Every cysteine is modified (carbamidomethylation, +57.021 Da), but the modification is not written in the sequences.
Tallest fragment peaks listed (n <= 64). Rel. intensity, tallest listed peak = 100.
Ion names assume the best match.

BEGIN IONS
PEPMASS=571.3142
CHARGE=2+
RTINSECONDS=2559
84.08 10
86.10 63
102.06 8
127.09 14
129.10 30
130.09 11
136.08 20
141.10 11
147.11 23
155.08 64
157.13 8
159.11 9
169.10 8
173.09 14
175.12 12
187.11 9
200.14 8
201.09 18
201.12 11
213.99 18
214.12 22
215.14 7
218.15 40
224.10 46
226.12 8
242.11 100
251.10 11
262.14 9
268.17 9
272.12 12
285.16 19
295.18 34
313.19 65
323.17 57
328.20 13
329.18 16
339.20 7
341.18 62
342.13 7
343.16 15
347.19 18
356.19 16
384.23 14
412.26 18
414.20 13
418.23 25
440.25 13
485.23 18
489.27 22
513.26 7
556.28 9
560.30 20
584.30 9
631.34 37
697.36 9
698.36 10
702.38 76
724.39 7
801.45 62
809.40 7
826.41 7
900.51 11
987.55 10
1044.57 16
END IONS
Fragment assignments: [(147.11, "y1"), (218.15, "y2"), (347.19, "y3"), (418.23, "y4"), (489.27, "y5"), (560.30, "y6"), (631.34, "y7"), (702.38, "y8"), (801.45, "y9"), (900.51, "y10"), (987.55, "y11"), (1044.57, "y12"), (155.08, "b2"), (242.11, "b3"), (341.18, "b4"), (440.25, "b5"), (724.39, "b9"), (129.10, "y1-H2O"), (130.09, "y1-NH3"), (200.14, "y2-H2O"), (201.12, "y2-NH3"), (329.18, "y3-H2O"), (224.10, "b3-H2O"), (323.17, "b4-H2O"), (127.09, "a2"), (214.12, "a3"), (313.19, "a4"), (159.11, "internal-SV-CO"), (169.10, "internal-SV-H2O"), (173.09, "internal-AE-CO"), (187.11, "internal-SV"), (201.09, "internal-AE"), (272.12, "internal-AAE"), (285.16, "internal-AAAA"), (343.16, "internal-AAAE"), (84.08, "imm. K-NH3"), (102.06, "imm. E")]
Top hit: PGSVVAAAAAEAK, probability 99%
Modifications: none; Calculated mass: 1140.6139 Da; Precursor mass error: -0.0 ppm; Intensity explained: 73%; Bond coverage: 12 of 12; Protein's organism: Mus musculus; Measured neutral mass: 1140.614 Da; Order taken from the database: none

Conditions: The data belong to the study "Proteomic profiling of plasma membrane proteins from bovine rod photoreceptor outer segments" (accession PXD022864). The study's record names Bos taurus and Mus musculus. Experimental condition: material: retina serial section; section number: 5. Enzyme used for proteolysis: trypsin. Tandem mass spectra were obtained on Q Exactive HF by means of HCD fragmentation.